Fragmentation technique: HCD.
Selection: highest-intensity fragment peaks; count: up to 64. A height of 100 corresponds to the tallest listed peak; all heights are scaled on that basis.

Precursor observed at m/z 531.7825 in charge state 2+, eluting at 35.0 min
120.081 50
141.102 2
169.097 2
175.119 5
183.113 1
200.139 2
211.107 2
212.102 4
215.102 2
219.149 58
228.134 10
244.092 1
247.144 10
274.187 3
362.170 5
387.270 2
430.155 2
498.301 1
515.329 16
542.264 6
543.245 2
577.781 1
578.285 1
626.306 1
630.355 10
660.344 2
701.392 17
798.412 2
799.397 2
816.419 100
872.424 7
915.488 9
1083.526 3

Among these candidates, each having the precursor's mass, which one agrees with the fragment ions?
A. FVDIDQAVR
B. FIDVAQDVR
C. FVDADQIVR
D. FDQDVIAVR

C (FVDADQIVR). b and y ions matched in the spectrum: 7 for A, 3 for B, 10 for C and 3 for D.

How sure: 0.99
Peak assignments:
ion	m/z
y7	816.419
a2	219.149
immonium F	120.081
y6	701.392
y4	515.329
b2	247.144
y5	630.355
y8	915.488
y1	175.119
b3	362.170
y2	274.187
y3	387.270
y7-18	798.412
y7-17	799.397
int. DADQ	430.155
int. VD	215.102
y4-17	498.301
int. DQ	244.092